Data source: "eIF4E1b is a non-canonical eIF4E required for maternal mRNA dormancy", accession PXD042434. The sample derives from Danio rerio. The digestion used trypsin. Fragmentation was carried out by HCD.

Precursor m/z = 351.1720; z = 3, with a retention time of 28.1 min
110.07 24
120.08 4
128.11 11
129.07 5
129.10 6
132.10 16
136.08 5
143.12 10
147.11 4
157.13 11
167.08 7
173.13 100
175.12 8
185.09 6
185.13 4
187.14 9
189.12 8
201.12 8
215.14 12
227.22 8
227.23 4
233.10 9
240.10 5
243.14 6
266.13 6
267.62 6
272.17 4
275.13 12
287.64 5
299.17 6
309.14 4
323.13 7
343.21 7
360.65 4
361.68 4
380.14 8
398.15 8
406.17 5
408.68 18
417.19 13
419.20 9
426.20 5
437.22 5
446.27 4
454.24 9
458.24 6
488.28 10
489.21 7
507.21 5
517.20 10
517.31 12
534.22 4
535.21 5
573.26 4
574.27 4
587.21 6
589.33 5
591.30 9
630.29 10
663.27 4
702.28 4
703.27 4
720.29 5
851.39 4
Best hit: SIEMHHQGL 99%
Modifications: none
Formula: C44H70N14O14S
Theoretical neutral mass: 1050.4917 Da
Error: +2.4 ppm
Intensity explained: 45%
Bond coverage: 6 of 8
Protein: Elongation factor 1-alpha (eef1a1l3, Q7ZWA1)
Species: Danio rerio
Cleavage: one end was not made by the enzyme
Order not shown by the fragments: S1-I2, H6-Q7
Labelled peaks: 132.10 -> y1, 189.12 -> y2, 454.24 -> y4, 591.30 -> y5, 361.68 -> y6++, 851.39 -> y7, 426.20 -> y7++, 201.12 -> b2, 299.17 -> y3-H2O, 437.22 -> y4-NH3, 574.27 -> y5-NH3, 287.64 -> y5-NH3++, 417.19 -> y7-H2O++, 173.13 -> a2, 380.14 -> internal-EMH-H2O, 398.15 -> internal-EMH, 406.17 -> internal-MHH, 534.22 -> internal-MHHQ, 535.21 -> internal-EMHH, 110.07 -> imm H